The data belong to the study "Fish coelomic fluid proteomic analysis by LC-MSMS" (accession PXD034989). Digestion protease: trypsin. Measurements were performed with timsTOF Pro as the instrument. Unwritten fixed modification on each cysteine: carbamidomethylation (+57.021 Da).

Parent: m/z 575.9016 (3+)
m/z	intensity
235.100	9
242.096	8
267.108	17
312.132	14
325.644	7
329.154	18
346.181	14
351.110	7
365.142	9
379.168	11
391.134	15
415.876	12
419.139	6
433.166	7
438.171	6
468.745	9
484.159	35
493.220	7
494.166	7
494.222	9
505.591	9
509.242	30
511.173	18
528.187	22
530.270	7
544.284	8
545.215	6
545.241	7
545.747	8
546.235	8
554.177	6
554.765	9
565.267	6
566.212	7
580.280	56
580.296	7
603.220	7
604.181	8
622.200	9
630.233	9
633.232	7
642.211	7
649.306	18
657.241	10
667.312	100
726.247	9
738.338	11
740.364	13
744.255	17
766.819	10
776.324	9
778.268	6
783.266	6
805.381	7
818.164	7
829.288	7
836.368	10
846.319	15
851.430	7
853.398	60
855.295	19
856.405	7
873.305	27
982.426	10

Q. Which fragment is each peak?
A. y3 +NGR = 346.18, y4 +Y = 509.24, y5 +A = 580.28, y6 +S = 667.31, y7 +W = 853.40, y8 +E = 982.43, b2 +HE = 267.11, b4 +TC = 528.19, b5 +E = 657.24, b6 +S = 744.26, b7 +E = 873.31, y3-NH3 = 329.15, y6-H2O = 649.31, y6-NH3^2+ = 325.64, y7-NH3 = 836.37, b6-H2O = 726.25, b7-H2O = 855.30

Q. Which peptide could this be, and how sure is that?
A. HETCESEWSAYNGR 99%

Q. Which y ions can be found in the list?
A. y3, y4, y5, y6, y7 and y8.

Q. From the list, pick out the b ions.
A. b2, b4, b5, b6 and b7.